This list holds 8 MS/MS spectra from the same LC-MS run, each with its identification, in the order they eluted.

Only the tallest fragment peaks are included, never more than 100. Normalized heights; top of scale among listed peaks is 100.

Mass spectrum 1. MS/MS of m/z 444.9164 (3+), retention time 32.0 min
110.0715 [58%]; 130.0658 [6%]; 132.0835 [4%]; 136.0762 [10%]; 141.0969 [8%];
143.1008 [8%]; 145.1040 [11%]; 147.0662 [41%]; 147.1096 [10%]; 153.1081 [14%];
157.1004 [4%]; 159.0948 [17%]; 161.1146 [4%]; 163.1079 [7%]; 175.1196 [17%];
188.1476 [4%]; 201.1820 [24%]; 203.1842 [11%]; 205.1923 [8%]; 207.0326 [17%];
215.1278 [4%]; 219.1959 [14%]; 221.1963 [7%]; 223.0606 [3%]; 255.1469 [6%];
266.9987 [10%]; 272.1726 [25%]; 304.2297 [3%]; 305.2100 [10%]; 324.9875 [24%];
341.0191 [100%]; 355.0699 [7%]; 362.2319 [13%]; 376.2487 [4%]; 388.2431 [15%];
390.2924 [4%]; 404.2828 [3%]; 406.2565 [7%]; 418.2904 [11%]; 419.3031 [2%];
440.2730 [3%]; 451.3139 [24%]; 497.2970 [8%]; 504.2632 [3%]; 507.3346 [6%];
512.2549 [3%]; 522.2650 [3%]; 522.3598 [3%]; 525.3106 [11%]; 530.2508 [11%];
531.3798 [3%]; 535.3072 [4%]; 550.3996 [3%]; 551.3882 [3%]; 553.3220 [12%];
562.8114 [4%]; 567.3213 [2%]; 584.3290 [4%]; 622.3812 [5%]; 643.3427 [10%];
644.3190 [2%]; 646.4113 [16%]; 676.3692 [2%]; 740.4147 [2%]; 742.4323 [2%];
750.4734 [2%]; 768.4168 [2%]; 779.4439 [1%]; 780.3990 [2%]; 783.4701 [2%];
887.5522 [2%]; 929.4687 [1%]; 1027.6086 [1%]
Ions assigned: 175.12: y1 +R, 272.17: y2 +P, 530.25: y4 +EE, 643.34: y5 +I, 780.40: y6 +H, 406.26: b1 +[iTRAQ8plex]-T, 553.32: b2 +F, 255.15: y2-NH3, 512.25: y4-H2O, 110.07: immonium H, 305.21: tag ion
Best candidate: [iTRAQ8plex]-TFHIEEPR, probability 90%
Mods: an iTRAQ 8-plex tag on the N-terminus; Mass error: +10.0 ppm; Bond coverage: 6 of 7; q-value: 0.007; Measured neutral mass: 1331.727 Da

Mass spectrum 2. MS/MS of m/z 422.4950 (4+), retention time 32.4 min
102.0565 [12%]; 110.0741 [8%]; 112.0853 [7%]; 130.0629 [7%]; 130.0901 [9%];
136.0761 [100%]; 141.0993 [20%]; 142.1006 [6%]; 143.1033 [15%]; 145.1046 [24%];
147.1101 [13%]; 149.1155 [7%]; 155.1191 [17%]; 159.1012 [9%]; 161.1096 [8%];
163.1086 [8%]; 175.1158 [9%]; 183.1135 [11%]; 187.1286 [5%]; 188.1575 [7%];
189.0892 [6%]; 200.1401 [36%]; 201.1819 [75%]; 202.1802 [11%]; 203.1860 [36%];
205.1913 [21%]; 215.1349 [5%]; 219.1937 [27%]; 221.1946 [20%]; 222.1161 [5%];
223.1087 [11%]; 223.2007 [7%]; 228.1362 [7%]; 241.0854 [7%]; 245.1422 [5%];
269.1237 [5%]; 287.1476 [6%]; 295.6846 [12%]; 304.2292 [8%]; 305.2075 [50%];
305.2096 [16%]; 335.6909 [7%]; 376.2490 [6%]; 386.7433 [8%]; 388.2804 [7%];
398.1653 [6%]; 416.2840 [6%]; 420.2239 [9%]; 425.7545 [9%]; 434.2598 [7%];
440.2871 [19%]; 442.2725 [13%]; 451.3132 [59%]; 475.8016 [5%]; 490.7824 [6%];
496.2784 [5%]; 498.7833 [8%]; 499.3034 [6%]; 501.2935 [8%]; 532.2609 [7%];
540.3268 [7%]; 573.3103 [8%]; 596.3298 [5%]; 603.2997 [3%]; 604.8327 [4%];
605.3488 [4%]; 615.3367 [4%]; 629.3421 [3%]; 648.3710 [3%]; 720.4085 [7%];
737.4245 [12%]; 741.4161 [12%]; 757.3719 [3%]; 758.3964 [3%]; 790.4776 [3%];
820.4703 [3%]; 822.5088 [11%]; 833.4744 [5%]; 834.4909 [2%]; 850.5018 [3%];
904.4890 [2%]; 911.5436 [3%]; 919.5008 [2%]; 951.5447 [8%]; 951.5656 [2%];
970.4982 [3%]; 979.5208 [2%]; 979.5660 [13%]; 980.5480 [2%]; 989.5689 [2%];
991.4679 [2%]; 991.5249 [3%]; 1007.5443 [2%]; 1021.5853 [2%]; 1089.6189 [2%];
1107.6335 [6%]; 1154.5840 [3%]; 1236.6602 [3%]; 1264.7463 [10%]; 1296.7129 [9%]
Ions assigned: 451.31: y1 +K[iTRAQ8plex], 434.26: b1 +[iTRAQ8plex]-E, 295.68: b2++ +R, 737.42: b3 +F, 850.50: b4 +I, 425.75: b4++, 979.57: b5 +E, 1236.66: b7 +QE, 720.41: b3-NH3, 833.47: b4-NH3, 1089.62: b6-H2O, 951.57: a5, 102.06: immonium E
Best candidate: [iTRAQ8plex]-ERFIEQEK[iTRAQ8plex], probability 90%
Mods: an iTRAQ 8-plex tag on the N-terminus and an iTRAQ 8-plex tag on K8; Mass error: -3.1 ppm; Bond coverage: 6 of 7; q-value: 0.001; Measured neutral mass: 1685.951 Da

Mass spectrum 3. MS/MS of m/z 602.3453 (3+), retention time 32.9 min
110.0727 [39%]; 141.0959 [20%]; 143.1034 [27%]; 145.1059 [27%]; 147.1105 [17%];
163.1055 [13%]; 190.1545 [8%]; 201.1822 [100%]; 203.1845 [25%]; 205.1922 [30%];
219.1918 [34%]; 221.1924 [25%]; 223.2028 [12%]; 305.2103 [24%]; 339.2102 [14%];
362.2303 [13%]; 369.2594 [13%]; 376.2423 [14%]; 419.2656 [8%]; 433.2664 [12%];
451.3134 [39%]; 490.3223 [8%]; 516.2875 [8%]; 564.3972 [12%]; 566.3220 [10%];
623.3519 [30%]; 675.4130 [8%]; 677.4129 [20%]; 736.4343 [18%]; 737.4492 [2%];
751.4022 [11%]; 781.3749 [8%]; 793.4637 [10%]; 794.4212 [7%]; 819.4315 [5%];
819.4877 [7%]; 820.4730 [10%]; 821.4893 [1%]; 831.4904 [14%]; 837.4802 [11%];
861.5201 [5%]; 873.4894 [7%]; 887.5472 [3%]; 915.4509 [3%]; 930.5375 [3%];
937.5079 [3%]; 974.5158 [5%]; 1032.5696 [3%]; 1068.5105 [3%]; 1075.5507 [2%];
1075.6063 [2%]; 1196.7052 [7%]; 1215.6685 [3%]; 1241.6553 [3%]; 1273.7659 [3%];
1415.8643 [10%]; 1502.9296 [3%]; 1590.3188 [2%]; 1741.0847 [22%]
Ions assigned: 451.31: y1 +K[iTRAQ8plex], 677.41: y3 +PE, 339.21: y3++, 831.49: y5 +GP, 362.23: b1 +[iTRAQ8plex]-G, 566.32: b3 +FG, 623.35: b4 +G, 736.43: b5 +I, 837.48: b6 +T, 516.29: b8++ +HG, 110.07: immonium H, 305.21: tag ion
Best candidate: [iTRAQ8plex]-GFGGITHGPPEK[iTRAQ8plex], probability 99%
Mods: an iTRAQ 8-plex tag on the N-terminus and an iTRAQ 8-plex tag on K12; Mass error: +2.6 ppm; Bond coverage: 9 of 11; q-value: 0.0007; Measured neutral mass: 1804.014 Da

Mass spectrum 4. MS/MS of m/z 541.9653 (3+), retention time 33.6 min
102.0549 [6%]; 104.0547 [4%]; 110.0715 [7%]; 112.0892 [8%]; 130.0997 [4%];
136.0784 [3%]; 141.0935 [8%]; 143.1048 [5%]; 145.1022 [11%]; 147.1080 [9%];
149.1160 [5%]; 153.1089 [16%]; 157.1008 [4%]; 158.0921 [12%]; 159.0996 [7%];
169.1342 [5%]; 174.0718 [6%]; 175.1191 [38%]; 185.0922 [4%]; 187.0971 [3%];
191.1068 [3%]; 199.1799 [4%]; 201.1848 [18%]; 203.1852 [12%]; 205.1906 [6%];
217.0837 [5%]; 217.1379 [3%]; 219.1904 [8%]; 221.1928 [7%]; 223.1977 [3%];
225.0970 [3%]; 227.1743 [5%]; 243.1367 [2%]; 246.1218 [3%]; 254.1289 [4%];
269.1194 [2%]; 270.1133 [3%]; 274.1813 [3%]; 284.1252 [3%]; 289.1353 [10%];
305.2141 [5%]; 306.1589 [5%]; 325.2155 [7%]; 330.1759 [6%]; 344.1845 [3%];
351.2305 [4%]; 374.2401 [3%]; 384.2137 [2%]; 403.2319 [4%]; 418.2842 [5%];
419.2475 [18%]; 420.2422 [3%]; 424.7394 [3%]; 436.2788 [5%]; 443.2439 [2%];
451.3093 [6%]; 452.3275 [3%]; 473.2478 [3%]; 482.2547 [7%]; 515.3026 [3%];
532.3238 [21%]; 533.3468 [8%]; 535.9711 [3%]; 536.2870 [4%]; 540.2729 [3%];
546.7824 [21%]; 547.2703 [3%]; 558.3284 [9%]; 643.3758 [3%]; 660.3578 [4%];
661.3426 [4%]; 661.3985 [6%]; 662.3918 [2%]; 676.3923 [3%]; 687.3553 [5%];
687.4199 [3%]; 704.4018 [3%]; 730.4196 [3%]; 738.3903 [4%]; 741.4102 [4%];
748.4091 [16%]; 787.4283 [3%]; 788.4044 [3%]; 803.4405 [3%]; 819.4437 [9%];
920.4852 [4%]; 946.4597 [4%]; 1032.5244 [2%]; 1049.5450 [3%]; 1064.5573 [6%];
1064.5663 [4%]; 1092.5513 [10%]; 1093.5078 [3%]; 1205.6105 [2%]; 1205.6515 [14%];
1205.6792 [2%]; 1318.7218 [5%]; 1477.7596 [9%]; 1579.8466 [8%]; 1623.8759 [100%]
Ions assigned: 175.12: y1 +R, 306.16: y2 +M, 532.32: y4 +LL, 748.41: y6 +SE, 819.44: y7 +A, 920.49: y8 +T, 1049.55: y9 +E, 1205.61: y10 +R, 419.25: b1 +[iTRAQ8plex]-N, 704.40: b3 +RE, 403.23: b4++ +T, 482.25: b6++ +AS, 1092.55: b7 +E, 546.78: b7++, 1205.65: b8 +L, 1318.72: b9 +L, 158.09: y1-NH3, 289.14: y2-NH3, 515.30: y4-NH3, 558.33: b2-NH3, 344.18: b3-NH3++, 787.43: b4-H2O, 473.25: b6-H2O++, 676.39: a3, 1064.57: a7, 535.97: prec-H2O+++, 536.29: prec-NH3+++, 1623.88: prec, 102.05: immonium E, 104.05: immonium M, 305.21: tag ion
Best candidate: [iTRAQ8plex]-NRETASELLMR, probability 99%
Mods: an iTRAQ 8-plex tag on the N-terminus; Mass error: +1.5 ppm; Bond coverage: 10 of 10; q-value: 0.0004; Measured neutral mass: 1622.874 Da

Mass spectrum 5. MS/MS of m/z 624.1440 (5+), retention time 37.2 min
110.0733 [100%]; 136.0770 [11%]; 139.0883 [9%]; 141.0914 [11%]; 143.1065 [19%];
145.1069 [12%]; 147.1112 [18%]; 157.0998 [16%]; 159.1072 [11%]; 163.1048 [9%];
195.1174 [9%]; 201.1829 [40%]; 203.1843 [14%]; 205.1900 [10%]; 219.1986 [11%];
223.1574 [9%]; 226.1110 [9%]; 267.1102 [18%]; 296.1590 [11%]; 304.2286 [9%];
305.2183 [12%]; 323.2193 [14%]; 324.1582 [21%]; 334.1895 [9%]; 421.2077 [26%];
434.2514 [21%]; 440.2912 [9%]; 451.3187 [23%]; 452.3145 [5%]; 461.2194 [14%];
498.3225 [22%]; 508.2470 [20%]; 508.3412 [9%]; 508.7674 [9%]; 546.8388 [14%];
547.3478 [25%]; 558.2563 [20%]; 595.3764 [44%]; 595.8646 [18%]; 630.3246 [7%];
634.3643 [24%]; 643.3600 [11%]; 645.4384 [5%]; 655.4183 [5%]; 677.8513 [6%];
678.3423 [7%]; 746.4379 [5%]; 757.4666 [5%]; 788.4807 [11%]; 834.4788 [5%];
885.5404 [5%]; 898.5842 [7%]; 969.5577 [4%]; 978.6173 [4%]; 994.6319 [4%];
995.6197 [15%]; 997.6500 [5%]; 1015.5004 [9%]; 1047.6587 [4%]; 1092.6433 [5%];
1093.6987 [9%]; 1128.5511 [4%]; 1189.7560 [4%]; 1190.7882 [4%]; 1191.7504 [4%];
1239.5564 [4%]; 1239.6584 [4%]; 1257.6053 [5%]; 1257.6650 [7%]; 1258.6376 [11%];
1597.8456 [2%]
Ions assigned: 451.32: y1 +K[iTRAQ8plex], 323.22: y3++ +PP, 898.58: y5 +PR, 995.62: y6 +P, 498.32: y6++, 546.84: y7++ +P, 1189.76: y8 +P, 595.38: y8++, 434.25: b1 +[iTRAQ8plex]-E, 547.35: b2 +L, 634.36: b3 +S, 1015.50: b6 +HED, 508.25: b6++, 1257.61: b8 +LE, 677.85: b9++ +P, 978.62: y6-NH3, 324.16: int. EPP, 421.21: int. EPPP, 110.07: immonium H
Best candidate: [iTRAQ8plex]-ELSHEDLEPPPEHIPPPPRPPK[iTRAQ8plex], probability 99%
Mods: an iTRAQ 8-plex tag on the N-terminus and an iTRAQ 8-plex tag on K22; Mass error: -2.6 ppm; Bond coverage: 12 of 21; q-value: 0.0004; Measured neutral mass: 3115.684 Da

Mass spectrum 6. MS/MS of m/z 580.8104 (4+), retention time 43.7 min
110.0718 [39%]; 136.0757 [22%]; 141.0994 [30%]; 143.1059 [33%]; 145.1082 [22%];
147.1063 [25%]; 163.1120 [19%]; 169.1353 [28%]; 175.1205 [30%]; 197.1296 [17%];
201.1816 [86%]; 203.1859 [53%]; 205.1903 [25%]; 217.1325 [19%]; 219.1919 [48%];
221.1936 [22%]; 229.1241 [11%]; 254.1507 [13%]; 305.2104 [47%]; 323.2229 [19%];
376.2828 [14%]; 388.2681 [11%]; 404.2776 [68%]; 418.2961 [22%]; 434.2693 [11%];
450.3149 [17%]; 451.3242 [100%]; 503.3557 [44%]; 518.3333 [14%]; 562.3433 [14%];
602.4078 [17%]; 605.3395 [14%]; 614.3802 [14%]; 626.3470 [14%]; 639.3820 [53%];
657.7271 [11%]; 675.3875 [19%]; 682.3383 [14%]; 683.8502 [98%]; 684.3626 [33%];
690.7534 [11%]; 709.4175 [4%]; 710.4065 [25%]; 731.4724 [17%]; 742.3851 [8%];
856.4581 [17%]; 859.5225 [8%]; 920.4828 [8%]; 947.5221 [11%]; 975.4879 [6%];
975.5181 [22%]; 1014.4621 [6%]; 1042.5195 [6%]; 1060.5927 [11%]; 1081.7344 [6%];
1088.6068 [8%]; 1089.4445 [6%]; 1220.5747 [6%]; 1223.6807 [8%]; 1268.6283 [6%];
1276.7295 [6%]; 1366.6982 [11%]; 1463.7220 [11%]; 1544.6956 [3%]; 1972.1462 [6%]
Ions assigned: 451.32: y1 +K[iTRAQ8plex], 639.38: y3 +GM, 710.41: y4 +A, 975.52: b6, 1088.61: b7 +I, 626.35: b8++ +Y, 1366.70: b9 +D, 683.85: b9++, 1463.72: b10 +P, 947.52: a6, 136.08: immonium Y
Best candidate: [iTRAQ8plex]-DRPQSSIYDPFAGMK[iTRAQ8plex], probability 99%
Mods: an iTRAQ 8-plex tag on the N-terminus and an iTRAQ 8-plex tag on K15; Mass error: -0.8 ppm; Bond coverage: 8 of 14; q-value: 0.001; Measured neutral mass: 2319.212 Da

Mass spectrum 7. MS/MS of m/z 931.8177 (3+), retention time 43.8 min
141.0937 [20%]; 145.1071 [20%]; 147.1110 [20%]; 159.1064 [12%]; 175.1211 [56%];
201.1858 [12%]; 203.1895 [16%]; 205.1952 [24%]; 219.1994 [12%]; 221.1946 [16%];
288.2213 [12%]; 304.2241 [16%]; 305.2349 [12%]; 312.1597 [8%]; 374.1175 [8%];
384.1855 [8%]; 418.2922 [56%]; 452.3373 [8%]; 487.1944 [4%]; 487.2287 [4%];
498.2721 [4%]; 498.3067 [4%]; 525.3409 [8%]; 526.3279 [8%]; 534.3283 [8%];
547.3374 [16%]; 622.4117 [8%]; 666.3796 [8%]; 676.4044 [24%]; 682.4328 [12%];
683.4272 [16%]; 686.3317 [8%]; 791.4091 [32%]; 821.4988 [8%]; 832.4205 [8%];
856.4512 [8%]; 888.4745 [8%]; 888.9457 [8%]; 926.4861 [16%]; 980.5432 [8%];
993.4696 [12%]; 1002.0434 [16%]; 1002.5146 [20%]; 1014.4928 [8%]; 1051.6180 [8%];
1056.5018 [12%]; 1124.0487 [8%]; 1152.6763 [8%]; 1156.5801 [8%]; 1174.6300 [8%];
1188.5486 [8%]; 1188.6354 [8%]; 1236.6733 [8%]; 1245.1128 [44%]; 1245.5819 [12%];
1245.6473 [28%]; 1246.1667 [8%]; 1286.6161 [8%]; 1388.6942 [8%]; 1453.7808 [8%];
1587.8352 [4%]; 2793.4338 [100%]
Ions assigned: 175.12: y1 +R, 682.43: y6, 534.33: y10++, 888.47: y17++, 1124.05: y21++, 418.29: b1 +[iTRAQ8plex]-L, 547.34: b2 +E, 791.41: b4 +ED, 1056.50: b17++, 821.50: y7-NH3, 1453.78: y14-NH3, 1245.11: b21-NH3++, 2793.43: prec, 374.12: int. EED
Best candidate: [iTRAQ8plex]-LEEDINSSMTNSTAASRPPVTLR, probability 90%
Mods: an iTRAQ 8-plex tag on the N-terminus; Mass error: +1.1 ppm; Bond coverage: 7 of 22; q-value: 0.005; Measured neutral mass: 2792.431 Da

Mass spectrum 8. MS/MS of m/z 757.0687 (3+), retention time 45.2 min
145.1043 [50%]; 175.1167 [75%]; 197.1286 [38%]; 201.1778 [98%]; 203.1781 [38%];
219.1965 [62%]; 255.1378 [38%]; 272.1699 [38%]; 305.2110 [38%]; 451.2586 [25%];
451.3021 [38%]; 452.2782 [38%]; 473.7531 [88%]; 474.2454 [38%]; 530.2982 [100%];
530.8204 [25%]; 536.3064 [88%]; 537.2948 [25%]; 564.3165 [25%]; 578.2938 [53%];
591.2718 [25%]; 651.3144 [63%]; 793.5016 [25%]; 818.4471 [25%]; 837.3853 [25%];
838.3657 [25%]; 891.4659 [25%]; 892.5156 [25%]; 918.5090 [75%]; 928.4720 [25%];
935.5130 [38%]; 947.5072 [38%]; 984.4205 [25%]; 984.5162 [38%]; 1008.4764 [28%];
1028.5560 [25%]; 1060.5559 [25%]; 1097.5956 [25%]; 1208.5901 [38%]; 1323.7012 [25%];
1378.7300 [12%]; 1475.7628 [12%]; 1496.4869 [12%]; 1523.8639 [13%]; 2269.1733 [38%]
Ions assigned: 175.12: y1 +R, 272.17: y2 +P, 651.31: y5 +DTY, 837.39: y7 +AD, 1323.70: y11, 818.45: b4, 473.75: b5++ +Q, 530.30: b6++ +L, 928.47: b5-H2O
Best candidate: [iTRAQ8plex]-RNENQLIIFADDTYPR, probability 90%
Mods: an iTRAQ 8-plex tag on the N-terminus; Mass error: +1.6 ppm; Bond coverage: 7 of 15; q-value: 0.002; Measured neutral mass: 2268.184 Da

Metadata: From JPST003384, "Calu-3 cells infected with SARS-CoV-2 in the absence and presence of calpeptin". The biological source of the sample is Homo sapiens. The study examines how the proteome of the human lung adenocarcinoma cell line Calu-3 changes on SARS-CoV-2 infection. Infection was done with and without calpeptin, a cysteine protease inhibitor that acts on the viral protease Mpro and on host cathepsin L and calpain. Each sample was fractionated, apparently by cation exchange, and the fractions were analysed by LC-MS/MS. The sample: strain: Calu-3; material: cells. Digestion: trypsin. The spectra were recorded on TripleTOF 5600.